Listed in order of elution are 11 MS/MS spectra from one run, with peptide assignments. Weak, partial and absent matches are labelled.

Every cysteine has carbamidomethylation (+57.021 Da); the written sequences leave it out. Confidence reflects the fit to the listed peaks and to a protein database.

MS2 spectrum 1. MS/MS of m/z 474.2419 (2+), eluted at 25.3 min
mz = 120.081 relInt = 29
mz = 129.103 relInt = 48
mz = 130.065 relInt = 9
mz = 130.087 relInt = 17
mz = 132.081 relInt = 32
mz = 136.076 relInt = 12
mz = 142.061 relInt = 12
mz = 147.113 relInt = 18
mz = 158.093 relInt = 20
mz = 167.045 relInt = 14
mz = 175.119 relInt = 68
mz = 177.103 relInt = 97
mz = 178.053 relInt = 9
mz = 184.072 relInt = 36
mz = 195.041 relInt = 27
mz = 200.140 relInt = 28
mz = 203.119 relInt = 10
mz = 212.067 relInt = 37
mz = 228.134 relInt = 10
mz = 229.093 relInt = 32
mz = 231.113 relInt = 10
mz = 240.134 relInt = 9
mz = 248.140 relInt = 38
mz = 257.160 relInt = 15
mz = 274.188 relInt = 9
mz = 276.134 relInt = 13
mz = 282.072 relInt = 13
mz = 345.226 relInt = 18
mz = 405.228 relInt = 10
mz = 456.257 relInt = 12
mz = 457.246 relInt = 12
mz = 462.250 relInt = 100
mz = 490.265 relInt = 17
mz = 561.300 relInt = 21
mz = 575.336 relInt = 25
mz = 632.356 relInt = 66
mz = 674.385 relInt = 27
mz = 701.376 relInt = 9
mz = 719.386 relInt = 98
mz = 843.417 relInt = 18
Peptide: NNSGLGMVR
Confidence: very strong
Chemical formula: C37H66N14O13S; Precursor error: +4.0 ppm; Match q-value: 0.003
Peak labels: y_1-NH3 at 158.093, y_1 at 175.119, b_2-NH3 at 212.067, internal-GLG at 228.134, b_2 at 229.093, y_2-NH3 at 257.160, y_2 at 274.188, y_3 at 405.228, y_4 at 462.250, y_5 at 575.336, y_6 at 632.356, y_7-H2O at 701.376, y_7 at 719.386

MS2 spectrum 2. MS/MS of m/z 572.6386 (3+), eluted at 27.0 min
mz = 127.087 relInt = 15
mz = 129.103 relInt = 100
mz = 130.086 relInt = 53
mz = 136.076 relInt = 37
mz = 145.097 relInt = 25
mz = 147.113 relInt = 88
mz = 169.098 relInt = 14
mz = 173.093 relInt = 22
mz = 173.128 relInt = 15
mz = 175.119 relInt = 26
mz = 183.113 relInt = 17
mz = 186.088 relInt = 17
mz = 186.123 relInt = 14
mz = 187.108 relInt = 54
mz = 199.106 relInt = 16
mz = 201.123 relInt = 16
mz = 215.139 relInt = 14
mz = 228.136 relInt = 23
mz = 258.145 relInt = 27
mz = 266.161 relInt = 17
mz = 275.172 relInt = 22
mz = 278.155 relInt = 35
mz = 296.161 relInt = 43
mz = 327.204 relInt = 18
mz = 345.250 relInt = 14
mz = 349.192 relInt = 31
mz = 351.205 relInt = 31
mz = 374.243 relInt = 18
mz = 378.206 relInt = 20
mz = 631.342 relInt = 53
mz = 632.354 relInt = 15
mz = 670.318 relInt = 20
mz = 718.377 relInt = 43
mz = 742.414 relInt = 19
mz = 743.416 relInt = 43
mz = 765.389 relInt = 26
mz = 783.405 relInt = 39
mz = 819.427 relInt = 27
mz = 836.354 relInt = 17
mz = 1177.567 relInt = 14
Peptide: KHTESSILTSGAEVQK isolated at M+1
Confidence: very strong
Chemical formula: C72H123N21O27; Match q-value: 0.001
Peak labels: y_1-H2O at 129.103, y_1-NH3 at 130.086, y_1 at 147.113, internal-SI-CO at 173.128, internal-SI-H2O at 183.113, internal-SI at 201.123, internal-LT at 215.139, internal-VQ at 228.136, y_2-NH3 at 258.145, b_2 at 266.161, y_2 at 275.172, y_3 at 374.243, y_6 at 631.342, b_6 at 670.318, y_7 at 718.377, b_7-H2O at 765.389, b_7 at 783.405, y_8 at 819.427

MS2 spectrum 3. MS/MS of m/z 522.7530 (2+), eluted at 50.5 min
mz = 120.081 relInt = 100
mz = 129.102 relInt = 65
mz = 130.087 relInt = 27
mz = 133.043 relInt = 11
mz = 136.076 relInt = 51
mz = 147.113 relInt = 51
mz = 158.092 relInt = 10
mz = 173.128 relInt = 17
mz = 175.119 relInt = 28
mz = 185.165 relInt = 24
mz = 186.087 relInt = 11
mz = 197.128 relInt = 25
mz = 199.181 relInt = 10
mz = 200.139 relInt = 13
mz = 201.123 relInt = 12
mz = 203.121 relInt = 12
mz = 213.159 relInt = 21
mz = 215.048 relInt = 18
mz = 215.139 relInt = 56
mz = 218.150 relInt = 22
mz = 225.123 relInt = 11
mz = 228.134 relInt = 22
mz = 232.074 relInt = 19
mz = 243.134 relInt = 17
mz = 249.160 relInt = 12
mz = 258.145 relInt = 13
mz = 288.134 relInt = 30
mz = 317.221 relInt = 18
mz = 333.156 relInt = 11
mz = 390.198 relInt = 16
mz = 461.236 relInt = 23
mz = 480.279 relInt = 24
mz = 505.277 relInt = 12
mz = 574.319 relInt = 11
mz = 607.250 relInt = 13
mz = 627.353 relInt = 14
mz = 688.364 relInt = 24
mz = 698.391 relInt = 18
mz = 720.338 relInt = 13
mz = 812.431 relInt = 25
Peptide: ACNAFYGLK isolated at M+1
Confidence: very strong
Chemical formula: C47H70N12O13S; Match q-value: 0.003
Peak labels: immonium F at 120.081, y_1-H2O at 129.102, y_1-NH3 at 130.087, immonium C(cam) at 133.043, immonium Y at 136.076, y_1 at 147.113, b_2 at 232.074, y_3 at 317.221, internal-NAF at 333.156, y_4 at 480.279, y_5 at 627.353, y_6 at 698.391, y_7 at 812.431

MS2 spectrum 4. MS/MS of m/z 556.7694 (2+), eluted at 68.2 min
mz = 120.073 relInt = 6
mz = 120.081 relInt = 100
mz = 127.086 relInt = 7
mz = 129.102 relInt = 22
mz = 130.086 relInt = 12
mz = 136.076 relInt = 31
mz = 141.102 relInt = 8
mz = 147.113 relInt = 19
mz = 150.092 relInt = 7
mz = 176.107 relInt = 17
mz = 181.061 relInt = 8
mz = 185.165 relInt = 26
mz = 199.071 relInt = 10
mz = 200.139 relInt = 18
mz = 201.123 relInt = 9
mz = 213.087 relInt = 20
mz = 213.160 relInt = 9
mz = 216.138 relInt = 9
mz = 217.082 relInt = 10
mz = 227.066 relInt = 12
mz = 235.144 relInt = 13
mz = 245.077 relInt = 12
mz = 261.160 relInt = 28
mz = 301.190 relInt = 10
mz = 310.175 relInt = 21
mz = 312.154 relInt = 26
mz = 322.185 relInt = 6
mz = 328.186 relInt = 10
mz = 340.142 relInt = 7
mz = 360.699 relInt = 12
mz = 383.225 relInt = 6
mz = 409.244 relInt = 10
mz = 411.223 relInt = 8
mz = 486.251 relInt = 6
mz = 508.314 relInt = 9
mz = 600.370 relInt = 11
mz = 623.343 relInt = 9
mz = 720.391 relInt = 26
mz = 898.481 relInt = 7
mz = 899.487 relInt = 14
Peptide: EDFPDVVYK isolated at M+1
Confidence: very strong
Chemical formula: C52H74N10O17; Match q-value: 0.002
Peak labels: immonium F at 120.081, y_1-H2O at 129.102, y_1-NH3 at 130.086, immonium Y at 136.076, y_1 at 147.113, internal-PD at 213.087, a_2 at 217.082, b_2-H2O at 227.066, b_2 at 245.077, y_2 at 310.175, internal-PDV at 312.154, y_6^2 at 360.699, y_3 at 409.244, internal-PDVV at 411.223, y_4 at 508.314, y_5 at 623.343, y_6 at 720.391

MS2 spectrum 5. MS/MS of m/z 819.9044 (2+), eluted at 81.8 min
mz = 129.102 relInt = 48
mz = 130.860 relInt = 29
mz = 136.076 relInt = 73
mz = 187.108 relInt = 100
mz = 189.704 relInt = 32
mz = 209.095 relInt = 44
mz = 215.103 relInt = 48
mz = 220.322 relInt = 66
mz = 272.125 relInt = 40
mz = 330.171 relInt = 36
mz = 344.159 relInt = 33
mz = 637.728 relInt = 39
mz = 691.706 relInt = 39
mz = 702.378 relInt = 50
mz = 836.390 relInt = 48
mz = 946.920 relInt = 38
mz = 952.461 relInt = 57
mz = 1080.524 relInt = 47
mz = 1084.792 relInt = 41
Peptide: ESIEVQSYGIEVER isolated at M+1
Confidence: moderate
Peak labels: immonium Y at 136.076, b_3 at 330.171, y_6 at 702.378, y_8 at 952.461, y_9 at 1080.524

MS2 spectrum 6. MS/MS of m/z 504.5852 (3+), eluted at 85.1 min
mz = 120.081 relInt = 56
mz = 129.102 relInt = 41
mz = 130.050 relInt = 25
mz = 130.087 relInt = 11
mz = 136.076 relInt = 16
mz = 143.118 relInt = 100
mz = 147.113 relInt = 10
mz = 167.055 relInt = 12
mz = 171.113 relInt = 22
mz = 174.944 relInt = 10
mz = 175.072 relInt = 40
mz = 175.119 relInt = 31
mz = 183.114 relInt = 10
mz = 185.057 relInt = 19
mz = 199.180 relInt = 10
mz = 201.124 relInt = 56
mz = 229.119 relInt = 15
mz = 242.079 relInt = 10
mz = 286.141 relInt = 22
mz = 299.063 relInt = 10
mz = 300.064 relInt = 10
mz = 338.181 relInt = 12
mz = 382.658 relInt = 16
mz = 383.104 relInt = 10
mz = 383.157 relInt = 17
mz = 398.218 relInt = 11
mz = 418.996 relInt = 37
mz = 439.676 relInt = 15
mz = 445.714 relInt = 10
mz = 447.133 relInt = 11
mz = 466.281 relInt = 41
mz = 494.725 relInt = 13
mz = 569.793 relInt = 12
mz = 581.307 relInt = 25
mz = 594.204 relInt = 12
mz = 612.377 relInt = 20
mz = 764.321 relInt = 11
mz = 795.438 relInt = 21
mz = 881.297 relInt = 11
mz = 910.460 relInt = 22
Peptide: DSGLDLDTLDKYR isolated at M+1
Confidence: very strong
Chemical formula: C64H103N17O25; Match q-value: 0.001
Peak labels: immonium Y at 136.076, a_2 at 175.072, y_1 at 175.119, b_2-H2O at 185.057, b_3-H2O at 242.079, internal-GLD at 286.141, y_2 at 338.181, y_6^2 at 398.218, y_3 at 466.281, y_9^2 at 569.793, y_4 at 581.307, y_6 at 795.438, y_7 at 910.460

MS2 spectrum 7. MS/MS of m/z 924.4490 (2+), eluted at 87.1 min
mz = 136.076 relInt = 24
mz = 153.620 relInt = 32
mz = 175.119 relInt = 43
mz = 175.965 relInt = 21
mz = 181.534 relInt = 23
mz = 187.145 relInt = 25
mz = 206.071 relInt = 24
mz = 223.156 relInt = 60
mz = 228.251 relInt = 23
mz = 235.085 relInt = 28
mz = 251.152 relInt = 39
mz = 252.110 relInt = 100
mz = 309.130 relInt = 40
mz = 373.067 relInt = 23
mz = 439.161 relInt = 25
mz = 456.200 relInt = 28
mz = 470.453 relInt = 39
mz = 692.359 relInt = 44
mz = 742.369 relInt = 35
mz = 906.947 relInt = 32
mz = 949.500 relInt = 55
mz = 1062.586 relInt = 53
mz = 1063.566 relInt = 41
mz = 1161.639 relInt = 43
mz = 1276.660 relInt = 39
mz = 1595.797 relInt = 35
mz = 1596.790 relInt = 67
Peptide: NHGFDDVITGVSETSLR isolated at M+1
Confidence: very strong
Chemical formula: C78H123N23O29; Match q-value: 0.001
Peak labels: y_1 at 175.119, b_2-NH3 at 235.085, b_2 at 252.110, b_3 at 309.130, b_4 at 456.200, y_6 at 692.359, y_9 at 949.500, y_10 at 1062.586, y_11 at 1161.639, y_12 at 1276.660, y_15 at 1595.797, y_15 13C at 1596.790

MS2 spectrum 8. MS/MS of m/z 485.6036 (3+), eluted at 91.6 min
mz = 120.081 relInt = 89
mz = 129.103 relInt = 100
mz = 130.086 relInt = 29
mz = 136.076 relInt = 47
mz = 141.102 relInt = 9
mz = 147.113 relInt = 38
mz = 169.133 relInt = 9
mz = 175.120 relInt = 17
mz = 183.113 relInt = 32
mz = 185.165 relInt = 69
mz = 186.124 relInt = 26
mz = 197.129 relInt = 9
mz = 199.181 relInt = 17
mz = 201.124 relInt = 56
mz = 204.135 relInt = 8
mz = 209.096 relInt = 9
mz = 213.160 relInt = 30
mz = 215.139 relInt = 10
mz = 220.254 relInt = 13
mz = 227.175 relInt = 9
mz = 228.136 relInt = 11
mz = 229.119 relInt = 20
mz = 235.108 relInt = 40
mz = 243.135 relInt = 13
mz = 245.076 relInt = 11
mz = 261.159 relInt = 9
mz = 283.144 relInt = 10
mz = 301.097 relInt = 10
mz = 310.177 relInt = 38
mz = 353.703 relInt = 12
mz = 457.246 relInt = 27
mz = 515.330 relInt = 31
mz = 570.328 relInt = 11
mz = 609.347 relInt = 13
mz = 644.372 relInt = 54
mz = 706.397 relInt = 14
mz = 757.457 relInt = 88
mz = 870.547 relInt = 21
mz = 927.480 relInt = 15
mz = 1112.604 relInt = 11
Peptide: LDLGKDEIIFYK isolated at M+1
Confidence: very strong
Chemical formula: C69H108N14O20; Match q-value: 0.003
Peak labels: immonium F at 120.081, y_1-H2O at 129.103, y_1-NH3 at 130.086, immonium Y at 136.076, y_1 at 147.113, a_2 at 201.124, b_2 at 229.119, y_2 at 310.177, y_3 at 457.246, y_4 at 570.328, y_7 at 927.480, y_9 at 1112.604

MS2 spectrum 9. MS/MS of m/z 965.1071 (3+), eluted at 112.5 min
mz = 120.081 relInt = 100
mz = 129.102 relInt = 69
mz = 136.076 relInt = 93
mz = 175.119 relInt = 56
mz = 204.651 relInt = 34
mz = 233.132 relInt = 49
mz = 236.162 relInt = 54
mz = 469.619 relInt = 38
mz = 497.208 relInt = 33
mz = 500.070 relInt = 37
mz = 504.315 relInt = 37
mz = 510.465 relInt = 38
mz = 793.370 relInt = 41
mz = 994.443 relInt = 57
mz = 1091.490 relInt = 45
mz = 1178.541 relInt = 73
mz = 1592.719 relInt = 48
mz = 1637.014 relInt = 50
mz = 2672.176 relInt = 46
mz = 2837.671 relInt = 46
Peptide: VM[Oxidation]YKEDIDIIEDAYSPSNLMQMDR isolated at M+1
Confidence: weak
Peak labels: immonium Y at 136.076, y_1 at 175.119, y_6 at 793.370, y_8 at 994.443, y_9 at 1091.490, y_10 at 1178.541

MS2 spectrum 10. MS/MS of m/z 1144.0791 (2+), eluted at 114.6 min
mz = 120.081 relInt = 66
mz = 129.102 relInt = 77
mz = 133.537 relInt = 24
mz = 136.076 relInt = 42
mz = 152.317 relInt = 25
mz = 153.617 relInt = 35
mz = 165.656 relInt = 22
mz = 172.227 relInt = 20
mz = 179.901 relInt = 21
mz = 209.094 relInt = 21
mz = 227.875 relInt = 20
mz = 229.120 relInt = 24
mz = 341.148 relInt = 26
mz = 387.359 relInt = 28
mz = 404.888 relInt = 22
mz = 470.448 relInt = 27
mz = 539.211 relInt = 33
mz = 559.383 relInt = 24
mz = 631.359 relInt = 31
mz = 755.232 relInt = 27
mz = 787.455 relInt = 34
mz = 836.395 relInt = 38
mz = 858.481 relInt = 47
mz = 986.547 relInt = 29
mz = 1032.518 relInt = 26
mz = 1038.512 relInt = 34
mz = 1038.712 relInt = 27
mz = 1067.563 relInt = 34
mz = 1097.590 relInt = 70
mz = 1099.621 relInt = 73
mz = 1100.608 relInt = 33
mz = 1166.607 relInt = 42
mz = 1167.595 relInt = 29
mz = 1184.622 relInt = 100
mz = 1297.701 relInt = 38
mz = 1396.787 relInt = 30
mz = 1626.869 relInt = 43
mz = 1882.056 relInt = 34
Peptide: LDGGN[Deamidated]GFTGAVISPYYDSLLVK
Confidence: strong
Chemical formula: C105H159N23O34; Precursor error: +0.7 ppm
Peak labels: immonium F at 120.081, y_1-H2O at 129.102, immonium Y at 136.076, b_2 at 229.120, internal-PYYD at 539.211, y_5 at 559.383, y_9 at 1097.590, y_10-H2O at 1166.607, y_10-NH3 at 1167.595, y_10 at 1184.622, y_11 at 1297.701, y_12 at 1396.787

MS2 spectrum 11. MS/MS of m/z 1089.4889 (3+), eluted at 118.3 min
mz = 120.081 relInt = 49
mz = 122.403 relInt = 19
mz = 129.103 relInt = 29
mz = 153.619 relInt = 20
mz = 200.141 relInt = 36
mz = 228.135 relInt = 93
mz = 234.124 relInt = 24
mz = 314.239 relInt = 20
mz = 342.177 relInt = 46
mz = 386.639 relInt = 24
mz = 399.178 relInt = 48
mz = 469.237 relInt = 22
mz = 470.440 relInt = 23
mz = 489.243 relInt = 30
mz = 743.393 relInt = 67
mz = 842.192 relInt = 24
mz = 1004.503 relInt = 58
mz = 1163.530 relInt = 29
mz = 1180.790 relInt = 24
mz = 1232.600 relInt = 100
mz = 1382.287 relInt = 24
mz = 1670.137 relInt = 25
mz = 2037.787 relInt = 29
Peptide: NLNFPDSTVSYFQGMM[Oxidation]GQPMGGFPEELQK isolated at M+1
Confidence: very weak
Other candidates: NLNFPDSTVSYFQGM[Oxidation]MGQPMGGFPEELQK isolated at M+1 (very weak); NLNFPDSTVSYFQ[Deamidated]GM[Oxidation]MGQPMGGFPEELQK (very weak); NLNFPDSTVSYFQGM[Oxidation]MGQ[Deamidated]PMGGFPEELQK (very weak)
Peak labels, assuming the first: immonium F at 120.081, y_1-H2O at 129.103, a_2 at 200.141, b_2 at 228.135, b_3 at 342.177, b_4 at 489.243, y_6 at 743.393, y_9 at 1004.503, y_11 at 1232.600

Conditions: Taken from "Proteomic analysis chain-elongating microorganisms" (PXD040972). The sample: organism: Clostridium kluyveri-dominated enrichment culture; material: cell pellet; medium: mineral medium. The peptides result from digestion with trypsin. The peptide ions were fragmented by HCD; the mass spectrometer was Q Exactive.